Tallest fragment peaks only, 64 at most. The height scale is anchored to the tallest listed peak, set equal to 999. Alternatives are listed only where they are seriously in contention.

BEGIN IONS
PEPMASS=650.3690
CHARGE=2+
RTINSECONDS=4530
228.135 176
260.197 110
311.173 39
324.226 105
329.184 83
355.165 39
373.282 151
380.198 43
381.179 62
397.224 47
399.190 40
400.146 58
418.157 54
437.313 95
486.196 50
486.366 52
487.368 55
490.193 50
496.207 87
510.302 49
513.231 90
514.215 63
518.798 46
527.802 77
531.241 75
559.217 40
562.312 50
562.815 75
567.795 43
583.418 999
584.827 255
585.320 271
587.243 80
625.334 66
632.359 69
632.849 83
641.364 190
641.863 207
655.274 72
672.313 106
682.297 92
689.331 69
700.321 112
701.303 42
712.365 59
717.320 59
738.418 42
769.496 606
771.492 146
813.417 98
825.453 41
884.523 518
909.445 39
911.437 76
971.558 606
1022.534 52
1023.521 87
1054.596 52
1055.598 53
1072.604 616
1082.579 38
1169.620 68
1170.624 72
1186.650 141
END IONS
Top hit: LNTSDWPLLLK
Assignment confidence: 0.99
PTMs: none
Molecular formula: C61H98N14O17
Calculated mass: 1298.7234 Da
Error: +0.0 ppm
Matched intensity: 73%
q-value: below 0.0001
Precursor neutral mass: 1298.723 Da
Order not fixed by the main ion series: L10-K11
Annotation:
- y2, 260.197
- y3, 373.282
- y4, 486.366
- y5, 583.418
- y6, 769.496
- y7, 884.523
- y8, 971.558
- y9, 1072.604
- y10, 1186.650
- b2, 228.135
- b3, 329.184
- b5, 531.241
- b6, 717.320
- y9-H2O, 1054.596
- y9-H2O++, 527.802
- y10-NH3, 1169.620
- y10-H2O++, 584.827
- b3-H2O, 311.173
- b4-NH3, 399.190
- b5-H2O, 513.231
- b5-NH3, 514.215
- b8-H2O, 909.445
- b9-H2O, 1022.534
- b9-NH3, 1023.521
- parent-H2O++, 641.364
- PLL internal, 324.226
- WPL internal, 397.224
- NTSD internal, 418.157
- PLLL internal, 437.313
- SDWP internal, 486.196
- TSDW internal, 490.193
- parent-H2O++ M+1, 641.863
- y9-H2O M+1, 1055.598
- y10-NH3 M+1, 1170.624

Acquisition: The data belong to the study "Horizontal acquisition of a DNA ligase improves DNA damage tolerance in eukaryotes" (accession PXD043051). The biological source of the sample is Adineta vaga. Proteolytic enzyme: trypsin. The instrument used was timsTOF Pro.